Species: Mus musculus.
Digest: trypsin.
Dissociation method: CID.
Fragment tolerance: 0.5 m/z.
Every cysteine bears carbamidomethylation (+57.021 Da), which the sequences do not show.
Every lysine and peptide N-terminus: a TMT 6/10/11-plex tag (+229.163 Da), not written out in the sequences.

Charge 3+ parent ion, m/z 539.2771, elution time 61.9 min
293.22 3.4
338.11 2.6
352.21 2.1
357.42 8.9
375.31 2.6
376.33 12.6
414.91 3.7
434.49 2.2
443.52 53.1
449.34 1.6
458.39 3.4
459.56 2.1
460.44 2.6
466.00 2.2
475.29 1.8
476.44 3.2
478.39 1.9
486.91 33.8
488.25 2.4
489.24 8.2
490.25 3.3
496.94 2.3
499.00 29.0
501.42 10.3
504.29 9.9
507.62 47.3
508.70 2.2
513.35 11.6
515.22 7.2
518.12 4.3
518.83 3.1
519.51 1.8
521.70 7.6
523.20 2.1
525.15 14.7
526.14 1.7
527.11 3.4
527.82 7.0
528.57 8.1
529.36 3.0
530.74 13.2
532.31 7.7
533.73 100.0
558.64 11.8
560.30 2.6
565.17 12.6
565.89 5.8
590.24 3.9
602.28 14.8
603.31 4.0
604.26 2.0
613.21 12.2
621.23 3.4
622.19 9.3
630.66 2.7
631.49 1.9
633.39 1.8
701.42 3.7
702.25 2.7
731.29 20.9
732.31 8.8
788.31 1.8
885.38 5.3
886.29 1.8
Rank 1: VEGSEPSVTYYR - 0.99
Mods: only the fixed ones
Elemental formula: C69[13C]4H111N16[15N]O24
Calculated monoisotopic mass: 1614.8092 Da
Bond coverage: 6 of 11
Source protein: Cytochrome b5 type B (Cyb5b, Q9CQX2)
Location: 13-24
Measured neutral mass: 1614.809 Da
Order not fixed by the main ion series: V1-G3, S4-E5, V8-T9, Y11-R12
Peaks accounted for:
y7 2+	443.52
y8 2+ or b8 2+	507.62
b5	731.29
y4 or b4	602.28
b9 2+	558.64
b5 isotope	732.31
b3	515.22
y7	885.38
y5	701.42
y2	338.11
y6	788.31
y7 isotope	886.29